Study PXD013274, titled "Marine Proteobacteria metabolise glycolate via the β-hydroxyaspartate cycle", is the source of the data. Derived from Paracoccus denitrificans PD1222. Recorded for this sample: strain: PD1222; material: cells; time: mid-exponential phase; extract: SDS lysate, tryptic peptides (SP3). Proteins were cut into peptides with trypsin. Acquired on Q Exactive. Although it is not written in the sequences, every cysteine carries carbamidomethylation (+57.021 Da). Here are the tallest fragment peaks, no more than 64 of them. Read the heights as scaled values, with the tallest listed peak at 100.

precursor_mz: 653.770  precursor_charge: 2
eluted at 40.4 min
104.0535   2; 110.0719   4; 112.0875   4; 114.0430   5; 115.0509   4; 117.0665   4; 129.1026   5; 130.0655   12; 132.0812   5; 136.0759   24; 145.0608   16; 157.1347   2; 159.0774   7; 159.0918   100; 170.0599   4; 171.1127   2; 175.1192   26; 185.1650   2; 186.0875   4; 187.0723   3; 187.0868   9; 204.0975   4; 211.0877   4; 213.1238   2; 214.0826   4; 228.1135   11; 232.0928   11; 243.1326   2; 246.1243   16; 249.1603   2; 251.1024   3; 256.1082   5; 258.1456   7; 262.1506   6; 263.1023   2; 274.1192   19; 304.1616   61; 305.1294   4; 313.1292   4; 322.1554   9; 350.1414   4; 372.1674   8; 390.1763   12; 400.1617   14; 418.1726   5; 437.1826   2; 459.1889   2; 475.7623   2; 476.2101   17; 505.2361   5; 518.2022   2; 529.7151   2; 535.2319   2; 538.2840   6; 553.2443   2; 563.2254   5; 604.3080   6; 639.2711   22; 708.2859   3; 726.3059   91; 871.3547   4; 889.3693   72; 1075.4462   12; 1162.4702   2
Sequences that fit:
1. SGSWYSYGDER [99%]
Calculated mass: 1305.5262 Da; Share of listed intensity explained: 78%; Bond coverage: 8 of 10; From protein: Protein RecA (recA, P95469); Taxon: Paracoccus denitrificans; Neutral mass: 1305.525 Da
Labelled peaks:
* 112.0875 = imm(R-NH3)
* 117.0665 = a2+
* 136.0759 = imm(Y)
* 145.0608 = b2+
* 159.0918 = imm(W)
* 175.1192 = y1+
* 204.0975 = a3+
* 214.0826 = b3-H2O+
* 232.0928 = b3+
* 246.1243 = int. SW-CO
* 251.1024 = int. YS
* 256.1082 = int. SW-H2O
* 274.1192 = int. SW
* 304.1616 = y2+
* 390.1763 = a4+
* 400.1617 = b4-H2O+
* 418.1726 = b4+
* 437.1826 = int. SWY
* 476.2101 = y4+
* 529.7151 = y8-NH3++
* 563.2254 = b5-H2O+
* 639.2711 = y5+
* 726.3059 = y6+
* 871.3547 = y7-H2O+
* 889.3693 = y7+
* 1075.4462 = y8+
* 1162.4702 = y9+